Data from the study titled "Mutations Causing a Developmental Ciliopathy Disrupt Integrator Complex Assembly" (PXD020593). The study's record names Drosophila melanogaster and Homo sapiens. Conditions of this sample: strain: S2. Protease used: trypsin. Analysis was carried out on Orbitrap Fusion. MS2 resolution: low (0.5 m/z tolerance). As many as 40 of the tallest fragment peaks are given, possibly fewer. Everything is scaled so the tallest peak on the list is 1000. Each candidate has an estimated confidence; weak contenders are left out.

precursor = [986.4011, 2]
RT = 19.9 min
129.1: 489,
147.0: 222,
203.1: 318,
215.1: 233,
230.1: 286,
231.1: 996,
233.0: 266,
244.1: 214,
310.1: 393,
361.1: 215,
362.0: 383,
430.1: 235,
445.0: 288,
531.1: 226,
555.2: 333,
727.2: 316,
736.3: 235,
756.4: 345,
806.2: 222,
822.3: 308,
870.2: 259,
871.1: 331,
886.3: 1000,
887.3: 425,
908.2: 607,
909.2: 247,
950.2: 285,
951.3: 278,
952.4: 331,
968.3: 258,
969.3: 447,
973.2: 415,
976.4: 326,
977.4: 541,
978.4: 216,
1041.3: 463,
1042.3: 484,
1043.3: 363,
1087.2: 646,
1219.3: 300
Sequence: TEMTQYMNSPSM[Oxidation]NMYK
Estimated confidence: probable
Modified residues: oxidation on M12
Formula: C81H126N20O29S4
Calculated mass: 1970.7882 Da
Backbone bonds with an ion: 8 of 15
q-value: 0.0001
Observed mass: 1970.788 Da
Marked peaks:
129.1: 489 y1-H2O,
147.0: 222 y1,
203.1: 318 a2,
215.1: 233 ?,
230.1: 286 ?,
231.1: 996 b2,
233.0: 266 ?,
244.1: 214 ?,
310.1: 393 y2,
361.1: 215 ?,
362.0: 383 b3,
430.1: 235 ?,
445.0: 288 b4-H2O,
531.1: 226 ?,
555.2: 333 y4,
727.2: 316 ?,
736.3: 235 b6-H2O,
756.4: 345 ?,
806.2: 222 y13 2+,
822.3: 308 ?,
870.2: 259 ?,
871.1: 331 y14 2+,
886.3: 1000 y7,
887.3: 425 y7 iso1,
908.2: 607 ?,
909.2: 247 ?,
950.2: 285 ?,
951.3: 278 ?,
952.4: 331 ?,
968.3: 258 ?,
969.3: 447 ?,
973.2: 415 y8,
976.4: 326 ?,
977.4: 541 precursor-H2O 2+,
978.4: 216 ?,
1041.3: 463 ?,
1042.3: 484 ?,
1043.3: 363 ?,
1087.2: 646 y9,
1219.3: 300 ?